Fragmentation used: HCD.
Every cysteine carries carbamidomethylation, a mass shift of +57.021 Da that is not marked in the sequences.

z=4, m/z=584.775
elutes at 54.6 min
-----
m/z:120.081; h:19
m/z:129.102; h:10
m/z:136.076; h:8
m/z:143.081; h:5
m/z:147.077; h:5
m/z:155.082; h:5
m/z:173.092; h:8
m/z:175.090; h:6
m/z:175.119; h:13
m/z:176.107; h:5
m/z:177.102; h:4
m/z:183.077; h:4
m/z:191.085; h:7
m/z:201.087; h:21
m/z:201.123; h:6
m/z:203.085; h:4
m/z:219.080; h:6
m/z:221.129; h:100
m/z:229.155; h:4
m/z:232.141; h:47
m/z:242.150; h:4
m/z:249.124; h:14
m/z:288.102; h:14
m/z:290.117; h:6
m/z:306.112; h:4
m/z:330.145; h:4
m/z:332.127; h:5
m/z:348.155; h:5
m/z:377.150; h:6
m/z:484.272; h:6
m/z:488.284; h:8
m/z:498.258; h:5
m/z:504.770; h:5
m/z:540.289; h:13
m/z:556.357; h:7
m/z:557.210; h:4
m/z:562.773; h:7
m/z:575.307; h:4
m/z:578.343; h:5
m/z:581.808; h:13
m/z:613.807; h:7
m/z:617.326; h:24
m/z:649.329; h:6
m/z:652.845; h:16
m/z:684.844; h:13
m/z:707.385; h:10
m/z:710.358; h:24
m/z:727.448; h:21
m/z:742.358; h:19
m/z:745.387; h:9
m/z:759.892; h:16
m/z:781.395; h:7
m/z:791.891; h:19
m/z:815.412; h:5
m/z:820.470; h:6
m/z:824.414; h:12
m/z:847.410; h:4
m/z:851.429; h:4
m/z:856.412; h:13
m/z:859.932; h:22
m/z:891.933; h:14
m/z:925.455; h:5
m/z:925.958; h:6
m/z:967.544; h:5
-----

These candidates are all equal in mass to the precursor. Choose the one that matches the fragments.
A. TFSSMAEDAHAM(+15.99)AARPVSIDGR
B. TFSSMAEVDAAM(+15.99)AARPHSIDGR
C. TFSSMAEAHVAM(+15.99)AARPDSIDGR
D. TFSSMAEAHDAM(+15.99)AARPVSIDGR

B
Matched b and y ions by option: 6 for A, 13 for B, 6 for C and 6 for D.

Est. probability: 99%
Ions assigned:
120.081: imm. F
143.081: int. AA
173.092: int. AE-CO
175.090: int. MA-CO
175.119: y1
183.077: int. AE-H2O
191.085: int. SM-CO
201.087: int. AE
201.123: int. SI
203.085: int. MA
219.080: int. SM
221.129: a2
232.141: y2
249.124: b2
288.102: int. SSM-H2O
290.117: int. SMA
306.112: int. SSM
330.145: y3-NH3
332.127: int. MAE
377.150: int. SSMA
504.770: y9^2+
540.289: y10^2+
581.808: y11-CH4SO^2+
613.807: y11^2+
617.326: y12-CH4SO^2+
649.329: y12^2+
652.845: y13-CH4SO^2+
684.844: y13^2+
710.358: y14-CH4SO^2+
742.358: y14^2+
759.892: y15-CH4SO^2+
781.395: y7
791.891: y15^2+
824.414: y16-CH4SO^2+
847.410: y16-H2O^2+
856.412: y16^2+
859.932: y17-CH4SO^2+
891.933: y17^2+